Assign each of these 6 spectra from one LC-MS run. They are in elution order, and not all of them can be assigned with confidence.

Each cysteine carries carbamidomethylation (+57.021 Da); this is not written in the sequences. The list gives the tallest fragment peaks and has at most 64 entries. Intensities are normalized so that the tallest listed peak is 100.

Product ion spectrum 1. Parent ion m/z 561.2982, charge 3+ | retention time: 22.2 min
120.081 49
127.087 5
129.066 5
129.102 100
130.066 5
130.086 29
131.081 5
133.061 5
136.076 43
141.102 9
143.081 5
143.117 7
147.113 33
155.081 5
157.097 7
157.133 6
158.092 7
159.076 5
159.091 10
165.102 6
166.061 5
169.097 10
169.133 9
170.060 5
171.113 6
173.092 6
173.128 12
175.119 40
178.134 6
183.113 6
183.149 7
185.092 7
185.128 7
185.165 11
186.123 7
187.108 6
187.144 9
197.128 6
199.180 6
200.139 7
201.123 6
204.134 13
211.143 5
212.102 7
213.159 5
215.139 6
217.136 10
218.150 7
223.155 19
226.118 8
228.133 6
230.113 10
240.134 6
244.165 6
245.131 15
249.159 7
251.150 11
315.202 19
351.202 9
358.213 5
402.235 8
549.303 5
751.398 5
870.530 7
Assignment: KASGVTAGTSATTFSPAK (fairly confident, 90%)
Theoretical neutral mass: 1680.8683 Da; Error: +2.7 ppm
Annotation: 147.113 = y1, 218.150 = y2, 315.202 = y3, 402.235 = y4, 549.303 = y5, 751.398 = y7, 200.139 = b2, 129.102 = y1-H2O, 130.086 = y1-NH3, 201.123 = y2-NH3, 183.113 = b2-NH3, 212.102 = int. TAG-H2O, 230.113 = int. TAG, 120.081 = Imm-F

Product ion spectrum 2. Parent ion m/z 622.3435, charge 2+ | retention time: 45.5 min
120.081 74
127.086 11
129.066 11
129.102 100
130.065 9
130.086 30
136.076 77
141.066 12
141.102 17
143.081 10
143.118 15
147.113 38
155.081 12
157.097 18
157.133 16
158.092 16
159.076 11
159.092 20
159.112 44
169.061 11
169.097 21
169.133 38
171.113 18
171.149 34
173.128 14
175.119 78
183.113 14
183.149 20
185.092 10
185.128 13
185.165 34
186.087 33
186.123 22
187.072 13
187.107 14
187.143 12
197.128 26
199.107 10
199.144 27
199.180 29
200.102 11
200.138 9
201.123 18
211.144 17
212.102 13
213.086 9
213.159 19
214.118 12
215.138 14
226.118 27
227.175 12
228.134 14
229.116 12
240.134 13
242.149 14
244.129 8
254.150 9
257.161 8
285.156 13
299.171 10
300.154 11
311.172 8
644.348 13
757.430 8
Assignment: SVGELIQNQVR picked at isotope +1 (confident, 99%)
Theoretical neutral mass: 1241.6728 Da
Annotation: 175.119 = y1, 644.348 = y5, 757.430 = y6, 187.107 = b2, 244.129 = b3, 158.092 = y1-NH3, 257.161 = y2-NH3, 169.097 = b2-H2O, 226.118 = b3-H2O, 159.112 = a2

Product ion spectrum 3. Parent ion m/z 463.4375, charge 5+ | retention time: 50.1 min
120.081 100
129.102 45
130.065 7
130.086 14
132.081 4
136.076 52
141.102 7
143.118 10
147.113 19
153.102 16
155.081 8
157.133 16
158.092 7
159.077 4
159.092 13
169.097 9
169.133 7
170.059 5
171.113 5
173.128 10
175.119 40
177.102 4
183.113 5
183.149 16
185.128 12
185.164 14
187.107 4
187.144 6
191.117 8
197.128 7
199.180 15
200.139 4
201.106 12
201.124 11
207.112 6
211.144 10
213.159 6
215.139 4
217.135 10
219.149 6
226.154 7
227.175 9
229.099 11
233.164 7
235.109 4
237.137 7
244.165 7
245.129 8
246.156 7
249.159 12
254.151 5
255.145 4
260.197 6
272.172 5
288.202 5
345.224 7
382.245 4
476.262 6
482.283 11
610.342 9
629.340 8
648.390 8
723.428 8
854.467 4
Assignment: KPGVFFYHCGAPPMIQHVAR picked at isotope +1 (confident, 99%)
Theoretical neutral mass: 2311.1507 Da
Annotation: 175.119 = y1, 246.156 = y2, 345.224 = y3, 482.283 = y4, 610.342 = y5, 723.428 = y6, 854.467 = y7, 476.262 = y8++, 226.154 = b2, 382.245 = b4, 158.092 = y1-NH3, 183.113 = b4-NH3++, 254.151 = int. PGV, 120.081 = Imm-F, 136.076 = Imm-Y

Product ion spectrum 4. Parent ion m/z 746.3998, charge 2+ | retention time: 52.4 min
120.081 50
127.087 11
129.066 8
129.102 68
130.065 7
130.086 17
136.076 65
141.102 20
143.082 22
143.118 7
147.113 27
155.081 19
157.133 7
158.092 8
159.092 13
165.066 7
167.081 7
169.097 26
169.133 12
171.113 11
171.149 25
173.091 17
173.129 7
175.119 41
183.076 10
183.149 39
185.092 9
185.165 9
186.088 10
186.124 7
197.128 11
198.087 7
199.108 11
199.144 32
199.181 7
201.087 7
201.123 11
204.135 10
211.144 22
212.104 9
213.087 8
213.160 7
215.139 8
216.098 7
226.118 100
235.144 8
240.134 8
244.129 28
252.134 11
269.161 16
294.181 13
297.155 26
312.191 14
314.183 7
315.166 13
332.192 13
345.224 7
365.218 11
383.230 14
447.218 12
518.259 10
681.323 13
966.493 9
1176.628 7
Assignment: no confident match

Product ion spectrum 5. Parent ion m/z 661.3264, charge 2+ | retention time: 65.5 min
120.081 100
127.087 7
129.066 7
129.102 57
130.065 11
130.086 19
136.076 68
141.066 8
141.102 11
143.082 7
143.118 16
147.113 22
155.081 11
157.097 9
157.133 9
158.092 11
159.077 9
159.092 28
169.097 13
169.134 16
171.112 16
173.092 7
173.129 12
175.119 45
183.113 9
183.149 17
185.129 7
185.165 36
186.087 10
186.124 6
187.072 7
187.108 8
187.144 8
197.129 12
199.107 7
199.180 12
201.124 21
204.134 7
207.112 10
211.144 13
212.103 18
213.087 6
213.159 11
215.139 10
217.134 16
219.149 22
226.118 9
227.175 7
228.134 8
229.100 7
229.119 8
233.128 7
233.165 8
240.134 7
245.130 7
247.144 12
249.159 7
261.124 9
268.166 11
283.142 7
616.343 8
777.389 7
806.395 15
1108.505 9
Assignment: VIGGGMPMAAFGGR picked at isotope +1 (doubtful, 20%); else LDGDKIATGMDGK picked at isotope +1 (doubtful, 15%)
Annotation under the best match: 175.119 = y1, 806.395 = y8, 1108.505 = y12, 213.159 = b2, 158.092 = y1-NH3, 185.165 = a2, 228.134 = int. IGG, 120.081 = Imm-F

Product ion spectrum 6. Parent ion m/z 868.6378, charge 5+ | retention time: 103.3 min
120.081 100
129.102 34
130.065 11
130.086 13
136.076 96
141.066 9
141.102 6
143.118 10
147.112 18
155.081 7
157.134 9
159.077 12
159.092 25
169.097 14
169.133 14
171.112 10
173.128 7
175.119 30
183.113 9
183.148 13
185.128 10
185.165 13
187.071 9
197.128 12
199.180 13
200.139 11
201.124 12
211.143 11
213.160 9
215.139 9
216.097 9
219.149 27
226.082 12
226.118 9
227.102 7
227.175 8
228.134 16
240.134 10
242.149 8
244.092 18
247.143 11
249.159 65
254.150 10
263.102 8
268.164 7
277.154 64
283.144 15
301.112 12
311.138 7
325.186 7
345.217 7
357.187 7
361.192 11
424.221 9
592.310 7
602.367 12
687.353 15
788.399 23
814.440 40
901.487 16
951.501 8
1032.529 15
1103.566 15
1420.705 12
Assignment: IYFVNEGLNLTANFHPIGSHWDKVYPEAATHPDNSIIR picked at isotope +3 (tentative, 40%); else IYFVN[Deamidated]EGLNLTANFHPIGSHWDKVYPEAATHPDNSIIR picked at isotope +2 (doubtful, 5%); else IYFVNEGLN[Deamidated]LTANFHPIGSHWDKVYPEAATHPDNSIIR picked at isotope +2 (doubtful, 5%); else IYFVNEGLNLTAN[Deamidated]FHPIGSHWDKVYPEAATHPDNSIIR picked at isotope +2 (doubtful, 5%)
Annotation under the best match: 175.119 = y1, 602.367 = y5, 814.440 = y7, 951.501 = y8, 1420.705 = y13, 277.154 = b2, 424.221 = b3, 249.159 = a2, 143.118 = int. GL-CO, 159.077 = int. EG-CO, 171.112 = int. GL, 173.128 = int. SI-CO, 183.113 = int. SI-H2O, 183.148 = int. PI-CO, 187.071 = int. EG, 197.128 = int. LT-H2O, 199.180 = int. II-CO, 200.139 = int. LN-CO, 201.124 = int. SI, 211.143 = int. PI, 215.139 = int. LT, 216.097 = int. NE-CO, 219.149 = int. FV-CO, 226.082 = int. NE-H2O, 227.102 = int. PE, 227.175 = int. II, 228.134 = int. LN, 244.092 = int. NE, 247.143 = int. FV, 268.164 = int. PIG, 283.144 = int. YF-CO, 301.112 = int. NEG, 311.138 = int. YF, 120.081 = Imm-F, 136.076 = Imm-Y, 159.092 = Imm-W

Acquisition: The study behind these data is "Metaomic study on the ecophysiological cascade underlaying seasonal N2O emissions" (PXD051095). The sample: organism: wastewater treatment plant microbial community; extract: total protein, tryptic peptides. Peptides were generated by digestion with trypsin. Acquisition details: instrument Q Exactive Plus, fragmentation HCD.